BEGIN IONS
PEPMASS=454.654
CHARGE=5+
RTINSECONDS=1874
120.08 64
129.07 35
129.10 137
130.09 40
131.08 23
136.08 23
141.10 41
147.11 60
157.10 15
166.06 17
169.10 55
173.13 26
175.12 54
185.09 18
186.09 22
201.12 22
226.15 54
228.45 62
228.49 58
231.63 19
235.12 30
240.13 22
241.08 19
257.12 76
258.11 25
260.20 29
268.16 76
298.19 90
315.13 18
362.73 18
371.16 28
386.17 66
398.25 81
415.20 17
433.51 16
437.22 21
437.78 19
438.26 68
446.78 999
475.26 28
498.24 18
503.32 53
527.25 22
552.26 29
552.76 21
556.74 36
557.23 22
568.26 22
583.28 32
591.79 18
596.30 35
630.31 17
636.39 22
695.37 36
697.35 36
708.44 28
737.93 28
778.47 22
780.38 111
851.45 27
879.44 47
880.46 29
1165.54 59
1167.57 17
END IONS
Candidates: {"AGQEPSPKPGTDVIPAAPRKPR": "good, 90%"}
PTMs: none
Monoisotopic mass: 2268.2339 Da
Matched intensity: 60%
From protein: FLYWCH-type zinc finger-containing protein 1 (FLYWCH1, Q4VC44)
Location: 16-37
Neutral mass: 2268.234 Da
Residues the ladder does not order: A1-G2, P5-K8, P9-D12, A17-P21
Marked peaks: 129.07 -> b(2), 141.10 -> internal PA-CO, 157.10 -> internal PS-CO, 169.10 -> internal PA, 175.12 -> y(1), 185.09 -> internal PS, 186.09 -> internal GQ, 226.15 -> internal PK, 240.13 -> internal PAA, 257.12 -> b(3), 258.11 -> internal QE, 298.19 -> y(8)+++, 315.13 -> internal GQE, 362.73 -> y(6)++, 371.16 -> internal PGTD, 386.17 -> b(4), 398.25 -> y(7)++, 438.26 -> y(8)-NH3++, 446.78 -> y(8)++, 503.32 -> y(9)++, 583.28 -> b(12)++, 596.30 -> internal PKPGTD, 636.39 -> y(5)-NH3, 737.93 -> y(14)++, 778.47 -> y(7)-NH3, 1165.54 -> b(12)

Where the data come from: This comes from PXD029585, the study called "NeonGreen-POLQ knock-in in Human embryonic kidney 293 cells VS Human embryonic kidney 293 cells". Biological source: Homo sapiens. Sample conditions: strain: HEK-293T; material: nuclear extract; extract: mNeonGreen-Trap immunoprecipitation. Protease used: trypsin. These are HCD spectra acquired on Orbitrap Exploris 480.